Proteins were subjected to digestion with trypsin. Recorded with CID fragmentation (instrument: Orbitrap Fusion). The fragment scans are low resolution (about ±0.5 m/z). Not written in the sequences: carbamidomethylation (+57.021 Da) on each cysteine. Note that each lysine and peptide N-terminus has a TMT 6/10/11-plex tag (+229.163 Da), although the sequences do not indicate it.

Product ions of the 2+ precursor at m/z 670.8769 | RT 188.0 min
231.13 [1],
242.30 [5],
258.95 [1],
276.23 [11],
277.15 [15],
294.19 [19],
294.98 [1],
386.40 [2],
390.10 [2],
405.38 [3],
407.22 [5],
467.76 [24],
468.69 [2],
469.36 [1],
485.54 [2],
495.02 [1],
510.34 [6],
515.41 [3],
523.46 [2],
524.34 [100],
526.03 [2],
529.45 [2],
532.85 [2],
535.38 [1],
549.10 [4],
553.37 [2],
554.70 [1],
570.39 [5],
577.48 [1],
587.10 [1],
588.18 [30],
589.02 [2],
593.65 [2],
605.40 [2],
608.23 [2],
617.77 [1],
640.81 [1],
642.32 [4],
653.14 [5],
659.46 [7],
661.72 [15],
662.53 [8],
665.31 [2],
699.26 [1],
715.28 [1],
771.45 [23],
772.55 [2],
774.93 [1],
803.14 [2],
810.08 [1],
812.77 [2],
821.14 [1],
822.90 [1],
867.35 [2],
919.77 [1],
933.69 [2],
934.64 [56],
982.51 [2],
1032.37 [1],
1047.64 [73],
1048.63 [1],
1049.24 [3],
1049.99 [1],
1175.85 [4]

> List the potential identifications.
LWLEYIQF, probability 99%

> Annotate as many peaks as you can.
- 276.23: y2-H2O
- 277.15: y2-NH3
- 294.19: y2
- 407.22: y3
- 529.45: b2
- 570.39: y4
- 642.32: b3
- 661.72: precursor-H2O 2+
- 771.45: b4
- 772.55: b4 iso1
- 934.64: b5
- 1047.64: b6
- 1048.63: b6 iso1
- 1175.85: b7

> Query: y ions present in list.
y2, y3 and y4.